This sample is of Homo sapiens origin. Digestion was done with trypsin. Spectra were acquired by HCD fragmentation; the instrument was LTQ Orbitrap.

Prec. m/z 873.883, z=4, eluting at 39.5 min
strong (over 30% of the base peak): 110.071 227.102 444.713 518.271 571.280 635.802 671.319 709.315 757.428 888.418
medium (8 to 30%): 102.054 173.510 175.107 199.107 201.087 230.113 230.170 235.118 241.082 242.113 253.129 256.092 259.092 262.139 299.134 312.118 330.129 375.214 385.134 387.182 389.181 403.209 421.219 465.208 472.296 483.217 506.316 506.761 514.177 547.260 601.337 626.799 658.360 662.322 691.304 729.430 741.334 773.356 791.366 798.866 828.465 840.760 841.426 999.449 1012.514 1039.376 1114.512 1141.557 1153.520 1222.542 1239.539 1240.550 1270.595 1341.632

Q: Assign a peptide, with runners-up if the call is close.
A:
- (tmt)-LEEGVAS(ph)DEEAEEAQPGSGPSPEPEGSPPAHP (prob. 0.99)

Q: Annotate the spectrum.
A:
immonium E: 102.054
immonium H: 110.071
internal PE-CO: 199.107
internal EA: 201.087
internal PE: 227.102
tag ion: 230.170
y2-H2O: 235.118
internal EE-H2O: 241.082
internal PGS: 242.113
y2: 253.129
internal EE: 259.092
internal PGSG: 299.134
internal EEA-H2O: 312.118
internal EEA: 330.129
y8-H2O++: 387.182
y4-H2O: 403.209
y4: 421.219
y9++: 444.713
b2: 472.296
internal PGSGPS: 483.217
y5: 518.271
b3: 601.337
b4: 658.360
y7: 662.322
a5: 729.430
y16-H2O++: 741.334
b5: 757.428
y8-H2O: 773.356
y8: 791.366
y17++: 798.866
b6: 828.465
y9: 888.418
y10-H2O: 999.449
b8-H3PO4: 1012.514
y11: 1114.512
b9-H3PO4: 1141.557
b9: 1239.539
b9 iso1: 1240.550
b10-H3PO4: 1270.595
b11-H3PO4: 1341.632

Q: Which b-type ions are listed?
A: b2, b3, b4, b5, b6 and b9.

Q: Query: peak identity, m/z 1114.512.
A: The signal at m/z 1114.512 is annotated y11: the last 11 residues (PEPEGSPPAHP), charge 1+.

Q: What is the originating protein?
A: Myosin-14 (MYH14, Q7Z406), residues 1963 to 1994.